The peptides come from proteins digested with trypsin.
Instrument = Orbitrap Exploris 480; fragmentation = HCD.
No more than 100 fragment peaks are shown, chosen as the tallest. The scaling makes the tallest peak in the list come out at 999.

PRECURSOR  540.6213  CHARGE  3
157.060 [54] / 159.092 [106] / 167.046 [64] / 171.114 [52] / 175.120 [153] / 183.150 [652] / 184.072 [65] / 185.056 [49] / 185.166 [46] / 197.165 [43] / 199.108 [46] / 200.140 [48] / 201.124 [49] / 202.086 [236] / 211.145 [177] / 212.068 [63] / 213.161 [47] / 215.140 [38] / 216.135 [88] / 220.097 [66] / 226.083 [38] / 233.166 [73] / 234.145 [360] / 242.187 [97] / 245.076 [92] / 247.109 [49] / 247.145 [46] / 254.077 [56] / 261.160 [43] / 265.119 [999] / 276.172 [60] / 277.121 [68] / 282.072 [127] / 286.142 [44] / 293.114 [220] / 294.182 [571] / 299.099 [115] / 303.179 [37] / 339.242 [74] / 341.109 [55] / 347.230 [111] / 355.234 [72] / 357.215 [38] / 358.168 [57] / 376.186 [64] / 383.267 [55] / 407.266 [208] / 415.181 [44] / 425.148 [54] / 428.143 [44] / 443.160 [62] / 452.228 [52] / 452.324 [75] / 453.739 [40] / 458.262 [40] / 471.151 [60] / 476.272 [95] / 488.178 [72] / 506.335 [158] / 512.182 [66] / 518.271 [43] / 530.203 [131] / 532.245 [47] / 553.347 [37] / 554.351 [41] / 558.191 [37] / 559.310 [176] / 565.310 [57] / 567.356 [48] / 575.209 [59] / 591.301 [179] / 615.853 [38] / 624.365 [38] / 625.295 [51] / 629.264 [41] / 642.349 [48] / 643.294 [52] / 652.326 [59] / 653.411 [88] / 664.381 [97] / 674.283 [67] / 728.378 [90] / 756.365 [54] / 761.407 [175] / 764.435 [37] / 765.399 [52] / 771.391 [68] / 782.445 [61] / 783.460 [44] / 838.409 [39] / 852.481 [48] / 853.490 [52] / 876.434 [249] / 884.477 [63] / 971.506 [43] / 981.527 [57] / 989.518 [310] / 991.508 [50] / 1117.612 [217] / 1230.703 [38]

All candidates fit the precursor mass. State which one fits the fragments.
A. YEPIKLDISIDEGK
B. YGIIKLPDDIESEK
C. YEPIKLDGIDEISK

Candidate C.

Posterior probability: 99%
Fragment assignments:
265.119,a2
234.145,y2
989.518,y9
876.434,y8
293.114,b2
1117.612,y10
591.301,y5
559.310,y10++
761.407,y7
347.230,y3
664.381,y12++
476.272,y4
728.378,b13-H2O++
216.135,y2-H2O
452.324,internal-PIKL
339.242,internal-PIK
567.356,internal-PIKLD
286.142,internal-LDG
415.181,internal-GIDE
971.506,y9-H2O
458.262,y4-H2O
615.853,y11++
357.215,internal-KLD
1230.703,y11